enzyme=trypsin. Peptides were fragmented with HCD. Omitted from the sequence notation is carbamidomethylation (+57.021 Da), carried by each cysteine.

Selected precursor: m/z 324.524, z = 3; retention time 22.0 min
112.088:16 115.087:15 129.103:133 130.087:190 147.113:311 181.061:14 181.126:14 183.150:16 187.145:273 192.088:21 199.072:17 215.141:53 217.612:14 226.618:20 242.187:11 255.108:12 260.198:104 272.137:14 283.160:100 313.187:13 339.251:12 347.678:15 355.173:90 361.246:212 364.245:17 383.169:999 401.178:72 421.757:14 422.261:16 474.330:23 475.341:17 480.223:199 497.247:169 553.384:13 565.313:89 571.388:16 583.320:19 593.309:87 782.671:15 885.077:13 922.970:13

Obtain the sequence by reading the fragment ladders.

The neutral mass of the precursor (m/z 324.524, 3+) is 970.550 Da.

Reading the y ions from the C-terminus, with water plus a proton (19.018) as the start:
y1 147.113: +128.095 = K
y2 260.198: +113.085 = L/I
y3 361.246: +101.048 = T
y4 474.330: +113.084 = L/I
y5 571.388: +97.058 = P
From the last y ion to the intact peptide (MH+): 400.17 = a stretch that the mass alone does not identify

What the steps support is (400.17 Da)PLTLK; they leave the rest open. L stands for leucine or isoleucine, which have the same mass.

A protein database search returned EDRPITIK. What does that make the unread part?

EDR weighs 400.171, for the gap of 400.17.
Its calculated mass is 970.545 Da, and the precursor gives 970.550.

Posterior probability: 99%
Matched peaks: 383.169 = b3-H2O+, 147.113 = y1+, 187.145 = internal IT-CO, 361.246 = y3+, 480.223 = b4-H2O+, 130.087 = y1-NH3+, 129.103 = y1-H2O+, 260.198 = y2+, 593.309 = b5-H2O+, 401.178 = b3+, 215.141 = internal IT, 474.330 = y4+, 192.088 = b3-H2O++, 364.245 = y6++, 571.388 = y5+, 112.088 = imm R-NH3, 347.678 = b6-H2O++, 421.757 = y7++, 272.137 = internal DR, 181.126 = y3++, 242.187 = y2-H2O+